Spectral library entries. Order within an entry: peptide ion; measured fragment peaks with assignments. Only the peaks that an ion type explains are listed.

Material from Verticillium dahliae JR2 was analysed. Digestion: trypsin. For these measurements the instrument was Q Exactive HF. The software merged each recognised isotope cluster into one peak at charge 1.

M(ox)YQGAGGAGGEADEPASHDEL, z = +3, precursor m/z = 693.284
159.0771;10% "internal-AS"
187.0718;27% "internal-GE"
225.0990;12% "internal-SH"
227.1037;5% "internal-EP"
244.0922;17% "internal-GGE"
245.0767;17% "internal-DE"
253.0934;5% "internal-HD"
283.1114;11% "a2"
315.1306;5% "internal-AGGE"
340.1248;9% "internal-SHD"
384.6794;11% "y7^2"
393.1878;10% "internal-PASH"
411.1630;5% "a3"
439.1633;21% "b3"
496.1868;10% "b4"
508.2168;20% "internal-PASHD"
513.2319;26% "y4"
539.2231;6% "a5"
567.2291;8% "b5"
600.2606;27% "y5"
637.2548;27% "internal-PASHDE"
671.2983;11% "y6"
681.2650;26% "b7"
752.2956;11% "b8"
768.3533;100% "y7"
866.3434;10% "b10"
879.3841;12% "y8-H2O"
995.3863;9% "b11"
1012.4301;17% "y9"
1083.4530;17% "y10"
Confidence: almost certain

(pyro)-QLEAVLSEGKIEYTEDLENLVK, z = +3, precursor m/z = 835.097
186.1236;16% "internal-GK"
197.1283;17% "a2"
201.0879;26% "internal-EA"
201.1231;8% "internal-LS"
225.1233;20% "b2"
228.1328;4% "internal-NL"
246.1814;16% "y2"
326.1692;6% "a3"
346.1237;4% "internal-TED"
354.1661;95% "b3"
357.1757;4% "internal-LEN"
397.2101;4% "a4"
402.1951;5% "internal-SEGK"
425.2029;100% "b4"
473.3078;15% "y4"
496.2744;13% "a5"
524.2730;42% "b5"
602.3480;7% "y5"
715.4364;14% "y6"
830.4662;8% "y7"
959.5052;27% "y8"
990.5122;5% "y17^2"
1060.5577;28% "y9"
1223.6141;20% "y10"
1280.6663;20% "b12"
1352.6689;26% "y11"
1465.7394;20% "y12"
Confidence: almost certain

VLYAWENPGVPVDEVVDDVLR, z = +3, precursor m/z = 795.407
169.1331;28% "internal-VP-CO"
175.1194;21% "y1"
185.1653;8% "a2"
187.1084;14% "internal-VD-CO"
197.1285;17% "internal-VP"
212.1036;4% "internal-NP"
213.1601;13% "b2"
215.1035;7% "internal-VD"
245.0763;5% "internal-DE"
254.1485;6% "internal-PGV"
312.1553;24% "internal-PVD"
376.2238;6% "b3"
387.2722;18% "y3"
441.1995;20% "internal-PVDE"
502.2946;17% "y4"
617.3307;25% "y5"
628.3306;6% "y11^2"
716.3918;47% "y6"
815.4576;25% "y7"
944.5052;9% "y8"
1013.4777;5% "b9-NH3"
1059.5312;74% "y9"
1101.5785;4% "a10"
1129.5723;6% "b10"
1158.6027;9% "y10"
1255.6543;100% "y11"
Confidence: almost certain